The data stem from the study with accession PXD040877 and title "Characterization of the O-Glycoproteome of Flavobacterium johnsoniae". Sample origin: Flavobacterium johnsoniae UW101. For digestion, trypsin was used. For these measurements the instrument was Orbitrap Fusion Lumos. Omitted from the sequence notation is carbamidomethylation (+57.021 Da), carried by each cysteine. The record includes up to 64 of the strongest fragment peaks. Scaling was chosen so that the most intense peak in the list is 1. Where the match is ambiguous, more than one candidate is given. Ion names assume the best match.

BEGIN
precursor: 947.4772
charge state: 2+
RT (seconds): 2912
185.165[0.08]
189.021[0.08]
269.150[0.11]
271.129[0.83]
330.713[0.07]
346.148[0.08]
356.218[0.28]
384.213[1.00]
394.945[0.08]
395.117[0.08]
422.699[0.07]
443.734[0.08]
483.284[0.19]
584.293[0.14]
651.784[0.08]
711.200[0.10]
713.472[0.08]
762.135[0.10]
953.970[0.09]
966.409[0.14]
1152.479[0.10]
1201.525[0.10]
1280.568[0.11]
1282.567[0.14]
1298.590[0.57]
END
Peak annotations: 584.293 -> y4 | 1298.590 -> y10 | 271.129 -> b2 | 384.213 -> b3 | 483.284 -> b4 | 356.218 -> a3
Leading candidate: (ac)-VELVLPWTDNTHNWK, probability 20%; or (ac)-VEIVLPWTDNTHNWK, probability 20%
Mass alone cannot separate the I and L versions.
Precursor neutral mass: 1892.940 Da